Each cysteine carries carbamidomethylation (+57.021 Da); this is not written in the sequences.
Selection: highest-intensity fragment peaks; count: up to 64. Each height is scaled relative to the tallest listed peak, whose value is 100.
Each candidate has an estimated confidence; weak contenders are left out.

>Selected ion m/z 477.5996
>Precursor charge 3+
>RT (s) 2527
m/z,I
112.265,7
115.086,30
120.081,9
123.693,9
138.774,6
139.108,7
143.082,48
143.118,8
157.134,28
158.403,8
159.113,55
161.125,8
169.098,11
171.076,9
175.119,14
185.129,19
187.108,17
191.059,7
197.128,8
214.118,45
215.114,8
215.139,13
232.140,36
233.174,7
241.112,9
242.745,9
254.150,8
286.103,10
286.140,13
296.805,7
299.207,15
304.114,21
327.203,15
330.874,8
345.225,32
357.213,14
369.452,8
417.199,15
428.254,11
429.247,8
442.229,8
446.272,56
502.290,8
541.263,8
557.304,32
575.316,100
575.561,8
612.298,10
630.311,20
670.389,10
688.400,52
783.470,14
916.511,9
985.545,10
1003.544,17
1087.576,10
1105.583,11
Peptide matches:
1. AAAITSDILETLGR [firm]
PTMs: none
Elemental formula: C61H107N17O22
Calculated mass: 1429.7777 Da
Error: -0.5 ppm
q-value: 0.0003
Order not shown by the fragments: none
Peak labels: 115.086 a2 | 143.082 b2 | 157.134 int(AI-CO) | 175.119 y1 | 185.129 int(AI) | 197.128 int(IT-H2O) | 214.118 b3 | 215.114 y2-NH3 | 215.139 int(IT) | 232.140 y2 | 286.103 int(TSD-H2O) | 299.207 a4 | 304.114 int(TSD) | 327.203 b4 | 345.225 y3 | 357.213 int(AAIT) | 417.199 int(ITSD) | 428.254 b5 | 429.247 y4-NH3 | 446.272 y4 | 557.304 y5-H2O | 575.316 y5 | 612.298 b7-H2O | 630.311 b7 | 670.389 y6-H2O | 688.400 y6 | 783.470 y7-H2O | 916.511 y8 | 1003.544 y9

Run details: Enzymatic digestion was performed using trypsin. Acquisition was done on Q Exactive.